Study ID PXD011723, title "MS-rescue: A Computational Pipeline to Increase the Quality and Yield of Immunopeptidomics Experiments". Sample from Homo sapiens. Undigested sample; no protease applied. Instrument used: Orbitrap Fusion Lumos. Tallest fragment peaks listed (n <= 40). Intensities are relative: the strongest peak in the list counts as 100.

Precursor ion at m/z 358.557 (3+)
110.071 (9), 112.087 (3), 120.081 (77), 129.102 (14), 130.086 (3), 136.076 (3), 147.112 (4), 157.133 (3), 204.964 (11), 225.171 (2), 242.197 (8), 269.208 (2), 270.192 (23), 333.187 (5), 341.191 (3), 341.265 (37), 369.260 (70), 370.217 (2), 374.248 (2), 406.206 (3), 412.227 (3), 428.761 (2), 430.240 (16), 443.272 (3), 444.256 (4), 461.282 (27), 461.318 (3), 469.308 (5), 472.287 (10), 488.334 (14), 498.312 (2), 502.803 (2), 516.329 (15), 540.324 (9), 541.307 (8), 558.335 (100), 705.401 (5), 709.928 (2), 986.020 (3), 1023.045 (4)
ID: RIVFPSRAK
Confidence: very strong
Mods: none; Molecular formula: C49H84N16O11; Calculated monoisotopic mass: 1072.6505 Da; Share of listed intensity explained: 83%; Bonds covered: 7 of 8; From protein: Stalled ribosome sensor GCN1 (GCN1, Q92616); Protein positions: 125-133; Protein's organism: Homo sapiens; Neutral mass: 1072.649 Da; Residues whose order the peaks leave open: R1-I2
Fragment matches:
110.071 9 ?
112.087 3 imm. R-NH3
120.081 77 imm. F
129.102 14 y1-H2O
130.086 3 y1-NH3
136.076 3 ?
147.112 4 y1
157.133 3 ?
204.964 11 ?
225.171 2 ?
242.197 8 a2
269.208 2 ?
270.192 23 b2
333.187 5 ?
341.191 3 int(PSR)
341.265 37 a3
369.260 70 b3
370.217 2 ?
374.248 2 y3
406.206 3 ?
412.227 3 int(PSRA)
428.761 2 b7++
430.240 16 ?
443.272 3 y4-H2O
444.256 4 y4-NH3
461.282 27 y4
461.318 3 ?
469.308 5 ?
472.287 10 ?
488.334 14 a4
498.312 2 ?
502.803 2 ?
516.329 15 b4
540.324 9 y5-H2O
541.307 8 y5-NH3
558.335 100 y5
705.401 5 y6
709.928 2 ?
986.020 3 ?
1023.045 4 ?